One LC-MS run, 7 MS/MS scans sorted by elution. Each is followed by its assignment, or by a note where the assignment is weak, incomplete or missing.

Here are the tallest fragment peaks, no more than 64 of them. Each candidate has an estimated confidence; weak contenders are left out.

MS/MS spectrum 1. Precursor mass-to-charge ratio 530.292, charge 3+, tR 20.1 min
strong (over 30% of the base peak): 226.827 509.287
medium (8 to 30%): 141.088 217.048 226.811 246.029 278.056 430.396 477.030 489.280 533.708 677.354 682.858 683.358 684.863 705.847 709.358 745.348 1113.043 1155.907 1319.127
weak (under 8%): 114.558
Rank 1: not identified

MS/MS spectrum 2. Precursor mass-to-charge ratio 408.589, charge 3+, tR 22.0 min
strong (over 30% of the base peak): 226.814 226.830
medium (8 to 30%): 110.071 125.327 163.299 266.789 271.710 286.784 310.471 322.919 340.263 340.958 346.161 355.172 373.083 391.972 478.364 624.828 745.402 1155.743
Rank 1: not identified

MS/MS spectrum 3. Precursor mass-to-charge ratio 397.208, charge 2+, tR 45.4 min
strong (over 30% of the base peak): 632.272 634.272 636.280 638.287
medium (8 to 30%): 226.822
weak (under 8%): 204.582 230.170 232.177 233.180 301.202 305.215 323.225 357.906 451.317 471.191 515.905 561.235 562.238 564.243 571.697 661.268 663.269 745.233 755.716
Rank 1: not identified

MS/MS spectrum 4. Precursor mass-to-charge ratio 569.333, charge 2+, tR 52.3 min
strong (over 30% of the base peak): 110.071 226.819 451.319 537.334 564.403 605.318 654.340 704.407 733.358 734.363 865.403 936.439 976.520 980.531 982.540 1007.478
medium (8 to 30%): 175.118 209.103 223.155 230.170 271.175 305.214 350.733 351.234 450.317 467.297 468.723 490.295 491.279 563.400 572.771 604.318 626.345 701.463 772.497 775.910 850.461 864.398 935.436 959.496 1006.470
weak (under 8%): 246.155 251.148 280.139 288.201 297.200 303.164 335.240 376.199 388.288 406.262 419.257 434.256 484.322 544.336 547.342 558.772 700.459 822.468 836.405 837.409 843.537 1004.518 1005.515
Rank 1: (+304.21)-EGYPVLR
Certainty: 0.50
Competing matches: another sequence or form [0.50]
Explained peaks: 175.12 (y1) | 271.18 (y2-NH3) | 288.20 (y2) | 305.21 (whole tag) | 406.26 (a1) | 434.26 (b1) | 467.30 (y4-NH3) | 484.32 (y4) | 491.28 (b2) | 626.35 (a3) | 654.34 (b3) | 704.41 (y6) | 822.47 (a5) | 850.46 (b5)

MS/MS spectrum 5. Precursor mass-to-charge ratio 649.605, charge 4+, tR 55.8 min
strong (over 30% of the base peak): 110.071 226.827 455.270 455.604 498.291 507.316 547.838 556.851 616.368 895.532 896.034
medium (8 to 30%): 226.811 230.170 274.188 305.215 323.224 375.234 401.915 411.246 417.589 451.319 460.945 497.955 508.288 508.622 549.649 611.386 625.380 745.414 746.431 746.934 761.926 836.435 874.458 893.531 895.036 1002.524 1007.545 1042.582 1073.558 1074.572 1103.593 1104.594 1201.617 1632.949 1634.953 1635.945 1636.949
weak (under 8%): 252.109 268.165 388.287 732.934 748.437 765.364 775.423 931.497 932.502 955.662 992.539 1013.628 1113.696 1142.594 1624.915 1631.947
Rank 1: (+304.21)-LEK(+304.21)DHYQAQEQLESLR
Certainty: 0.95
Modifications: a TMTpro tag on the N-terminus and a TMTpro tag on K3; Backbone bonds with an ion: 8 of 15; Organism: Bdellovibrio bacteriovorus
Explained peaks: 110.07 (imm(H)) | 305.22 (whole tag) | 375.23 (y3) | 411.25 (b5^3) | 508.29 (b7^3) | 508.62 (b7^3 M+1) | 547.84 (b4^2) | 616.37 (b5^2) | 745.41 (y6) | 761.93 (b7^2) | 874.46 (y7) | 1002.52 (y8) | 1073.56 (y9) | 1201.62 (y10)

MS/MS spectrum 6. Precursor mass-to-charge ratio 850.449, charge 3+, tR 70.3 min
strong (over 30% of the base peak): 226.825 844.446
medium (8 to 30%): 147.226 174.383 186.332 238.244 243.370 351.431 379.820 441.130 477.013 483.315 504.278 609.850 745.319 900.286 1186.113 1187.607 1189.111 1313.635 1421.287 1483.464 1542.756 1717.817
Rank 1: not identified

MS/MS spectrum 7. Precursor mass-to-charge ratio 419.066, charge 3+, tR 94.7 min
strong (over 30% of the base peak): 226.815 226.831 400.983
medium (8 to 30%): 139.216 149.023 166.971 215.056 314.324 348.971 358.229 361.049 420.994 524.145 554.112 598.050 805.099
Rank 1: none found

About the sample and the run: Sample source (organism): Bdellovibrio bacteriovorus HD100. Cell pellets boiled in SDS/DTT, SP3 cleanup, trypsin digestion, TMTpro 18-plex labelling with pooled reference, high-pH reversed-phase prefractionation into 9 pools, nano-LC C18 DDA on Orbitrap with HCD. The proteins had been digested by trypsin. MS used: Orbitrap Fusion Lumos.